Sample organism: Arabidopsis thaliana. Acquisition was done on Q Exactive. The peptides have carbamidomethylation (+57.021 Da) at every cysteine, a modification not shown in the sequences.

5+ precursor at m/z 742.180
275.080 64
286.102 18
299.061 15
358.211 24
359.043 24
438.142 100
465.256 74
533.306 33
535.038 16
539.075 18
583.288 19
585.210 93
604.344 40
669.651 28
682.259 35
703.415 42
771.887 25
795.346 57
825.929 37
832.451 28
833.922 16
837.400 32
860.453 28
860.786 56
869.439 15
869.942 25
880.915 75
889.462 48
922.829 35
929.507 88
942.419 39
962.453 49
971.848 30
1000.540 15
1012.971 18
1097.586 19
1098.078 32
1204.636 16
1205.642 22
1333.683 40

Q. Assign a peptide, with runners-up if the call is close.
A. NCYFPLFVSPGVLEKEKDHIEGFAPEVAWVTK, confident

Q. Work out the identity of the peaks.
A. 275.08 b2, 358.21 int. FPL, 438.14 b3, 465.26 y8++, 533.31 y4, 583.29 int. PEVAW, 585.21 b4, 604.34 y5, 682.26 b5, 703.42 y6, 795.35 b6, 832.45 y7, 860.45 y23+++, 860.79 y23+++ isotope, 889.46 y24+++, 929.51 y8, 942.42 b7, 1000.54 y9, 1204.64 y11, 1205.64 y11 isotope, 1333.68 y12